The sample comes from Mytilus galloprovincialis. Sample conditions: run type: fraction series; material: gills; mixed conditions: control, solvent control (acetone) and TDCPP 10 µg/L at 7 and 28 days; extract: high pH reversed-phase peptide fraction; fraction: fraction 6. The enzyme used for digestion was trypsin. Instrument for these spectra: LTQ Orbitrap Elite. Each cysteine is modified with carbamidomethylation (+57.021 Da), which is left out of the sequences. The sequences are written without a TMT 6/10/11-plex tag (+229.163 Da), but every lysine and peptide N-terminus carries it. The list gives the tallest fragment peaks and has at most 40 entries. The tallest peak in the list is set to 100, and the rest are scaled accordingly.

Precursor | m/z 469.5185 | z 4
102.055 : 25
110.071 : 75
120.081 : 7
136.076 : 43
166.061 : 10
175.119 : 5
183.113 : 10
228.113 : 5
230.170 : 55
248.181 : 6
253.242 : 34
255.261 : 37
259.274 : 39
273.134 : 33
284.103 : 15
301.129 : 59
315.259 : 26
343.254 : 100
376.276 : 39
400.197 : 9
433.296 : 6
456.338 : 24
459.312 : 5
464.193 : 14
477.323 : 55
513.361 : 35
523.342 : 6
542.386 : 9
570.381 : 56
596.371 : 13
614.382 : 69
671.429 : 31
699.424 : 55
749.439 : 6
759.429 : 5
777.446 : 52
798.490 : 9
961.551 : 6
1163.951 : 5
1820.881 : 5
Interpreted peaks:
102.055 → immonium E
110.071 → immonium H
136.076 → immonium Y
230.170 → whole tag
273.134 → internal-YH-CO
301.129 → internal-YH
315.259 → a1
343.254 → b1
376.276 → y1
400.197 → internal-VYH
456.338 → b2
459.312 → y2-H2O
464.193 → internal-YHY
477.323 → y2
513.361 → b3
542.386 → a4
570.381 → b4
596.371 → y3-H2O
614.382 → y3
671.429 → a5
699.424 → b5
759.429 → y4-H2O
777.446 → y4
798.490 → b6
961.551 → b7
ID: LLGGEVYHYHTK 99%
Modified residues: only the fixed ones | Theoretical neutral mass: 1874.0456 Da | Error: -0.4 ppm | Bonds covered: 11 of 11 | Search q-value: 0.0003 | Observed mass: 1874.045 Da